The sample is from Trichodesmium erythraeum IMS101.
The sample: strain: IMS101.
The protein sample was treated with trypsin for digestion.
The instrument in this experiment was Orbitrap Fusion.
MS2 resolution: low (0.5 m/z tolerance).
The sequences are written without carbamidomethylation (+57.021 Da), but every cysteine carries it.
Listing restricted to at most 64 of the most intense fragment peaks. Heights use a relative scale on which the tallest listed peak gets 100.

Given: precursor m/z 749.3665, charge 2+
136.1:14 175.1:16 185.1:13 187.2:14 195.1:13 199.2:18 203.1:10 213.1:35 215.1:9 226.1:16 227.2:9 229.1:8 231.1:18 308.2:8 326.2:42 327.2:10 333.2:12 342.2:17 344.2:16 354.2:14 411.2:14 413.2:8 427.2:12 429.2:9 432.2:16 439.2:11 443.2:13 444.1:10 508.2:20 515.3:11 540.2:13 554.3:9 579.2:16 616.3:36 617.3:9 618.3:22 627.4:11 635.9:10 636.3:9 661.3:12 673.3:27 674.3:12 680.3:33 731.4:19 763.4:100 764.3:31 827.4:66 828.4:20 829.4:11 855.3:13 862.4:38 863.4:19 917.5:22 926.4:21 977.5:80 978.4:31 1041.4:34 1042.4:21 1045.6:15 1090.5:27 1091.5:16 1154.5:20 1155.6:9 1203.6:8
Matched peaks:
175.1: y1
508.2: y4
579.2: y5
680.3: y6
827.4: y7
926.4: y8
1041.4: y9
1154.5: y10
231.1: b2
344.2: b3
213.1: b2-H2O
326.2: b3-H2O
439.2: b4-H2O
554.3: b5-H2O
203.1: a2
429.2: a4
828.4: y7 13C
1042.4: y9 13C
1155.6: y10 13C
Call: ETLLDVFTAGM[+15.9949]ER
Probability correct: 0.99
Formula: C64H104N16O23S; Precursor mass error: +0.2 ppm; Cleavages seen: 9 of 12; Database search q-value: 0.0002; Source protein: Peptidase M16C associated (Tery_1179, Q116N7); Protein positions: 945-957; Measured neutral mass: 1496.718 Da